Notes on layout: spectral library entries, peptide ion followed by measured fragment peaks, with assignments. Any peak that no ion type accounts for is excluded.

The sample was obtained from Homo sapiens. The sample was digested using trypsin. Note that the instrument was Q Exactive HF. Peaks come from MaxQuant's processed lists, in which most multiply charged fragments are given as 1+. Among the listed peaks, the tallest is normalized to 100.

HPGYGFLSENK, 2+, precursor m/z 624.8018
147.113 : 35 = y1
155.081 : 18 = int PG
183.113 : 29 = int LS-H2O
201.123 : 59 = int LS
217.082 : 12 = int SE
235.120 : 100 = b2
244.129 : 19 = y2-NH3
261.156 : 43 = y2
274.129 : 46 = b3-H2O
318.143 : 12 = int PGY
372.190 : 19 = y3-H2O
373.174 : 10 = y3-NH3
375.167 : 13 = int PGYG
477.233 : 39 = y4
522.240 : 10 = int PGYGF
556.279 : 10 = y10++
590.316 : 11 = y5
641.286 : 12 = b6-H2O
659.296 : 11 = b6
754.368 : 11 = b7-H2O
794.404 : 14 = y7
957.485 : 12 = y8
970.444 : 31 = b9-H2O
1014.484 : 41 = y9
1084.490 : 26 = b10-H2O
1111.544 : 24 = y10
Est. probability: 0.99

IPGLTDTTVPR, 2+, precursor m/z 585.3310
155.081 : 50 = int PG
175.119 : 44 = y1
183.149 : 15 = a2
255.147 : 12 = y2-NH3
268.166 : 27 = b3
272.170 : 15 = y2
528.792 : 15 = y10++
573.334 : 42 = y5
688.358 : 28 = y6
789.406 : 55 = y7
902.505 : 17 = y8
959.515 : 100 = y9
1056.563 : 27 = y10
Est. probability: 0.99